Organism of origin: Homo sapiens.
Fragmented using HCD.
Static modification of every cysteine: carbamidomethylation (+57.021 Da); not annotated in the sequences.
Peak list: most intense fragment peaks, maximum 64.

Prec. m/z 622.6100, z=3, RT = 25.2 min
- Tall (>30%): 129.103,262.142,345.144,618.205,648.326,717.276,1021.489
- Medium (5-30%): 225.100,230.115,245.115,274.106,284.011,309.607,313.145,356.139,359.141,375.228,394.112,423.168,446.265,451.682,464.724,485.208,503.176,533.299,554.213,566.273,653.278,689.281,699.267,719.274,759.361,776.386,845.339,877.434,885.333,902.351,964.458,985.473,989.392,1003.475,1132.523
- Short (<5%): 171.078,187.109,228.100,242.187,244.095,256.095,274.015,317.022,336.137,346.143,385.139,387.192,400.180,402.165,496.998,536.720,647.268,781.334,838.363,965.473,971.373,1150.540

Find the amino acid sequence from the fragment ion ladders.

Precursor m/z 622.6100, charge 3+, neutral mass 1864.808 Da.

Reading from the C-terminal end, the y series starts at water plus a proton (19.018):
y2 262.142: +243.124 = a gap (could be D + K, or R + S, in either order)
y3 375.228: +113.086 = L/I
y4 446.265: +71.037 = A
y5 533.299: +87.034 = S
y6 648.326: +115.027 = D
y7 776.386: +128.060 = Q
y8 877.434: +101.048 = T
y9 964.458: +87.024 = S
y10 1021.489: +57.031 = G
From the end of the y ladder to the whole peptide (MH+): 844.33 = a gap of unknown composition

b series, N-terminal residue first, counted from a proton (1.007):
b2 225.100: +224.093 = a gap (could be H + S, in either order)
b3 356.139: +131.039 = M
b4 503.176: +147.037 = M(+15.99)
b5 618.205: +115.029 = D
b6 717.276: +99.071 = V
b7 845.339: +128.063 = Q
b8 902.351: +57.012 = G
b9 989.392: +87.041 = S

Reading, N- to C-terminus: [224.093]MM(ox)DVQGSTQDSAL[243.124] (unresolved stretches are given as masses). L stands for leucine or isoleucine, which have the same mass.

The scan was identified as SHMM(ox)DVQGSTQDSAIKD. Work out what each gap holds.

224.093 Da is SH, whose residues add up to 224.091.
243.124 Da is KD, whose residues add up to 243.122.
Whole peptide: calculated 1864.793 Da, measured 1864.808.

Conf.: strong, 90%
Not ruled out: SHM(ox)MDVQGSTQDSAIKD, very weak, 5%
Labelled peaks (best match):
b2	225.100
internal-TQ	230.115
internal-IK	242.187
internal-QD	244.095
y2-NH3	245.115
internal-DSA-H2O	256.095
y2	262.142
internal-DSA	274.106
b5^2+	309.607
internal-TQD	345.144
b3	356.139
b6^2+	359.141
y3	375.228
internal-DSAI	387.192
internal-MM(ox)D	394.112
internal-QDSA	402.165
b7^2+	423.168
y4	446.265
b8^2+	451.682
b4	503.176
y5	533.299
b10-H2O^2+	536.720
y11-H2O^2+	566.273
b5	618.205
y6	648.326
b6-CH4SO	653.278
a6	689.281
b6-H2O	699.267
b6	717.276
y7-NH3	759.361
y7	776.386
b7-CH4SO	781.334
b8-CH4SO	838.363
b7	845.339
y8	877.434
b8-NH3	885.333
b8	902.351
y9	964.458
b9-H2O	971.373
b9	989.392
y10-H2O	1003.475
y10	1021.489
y11-NH3	1132.523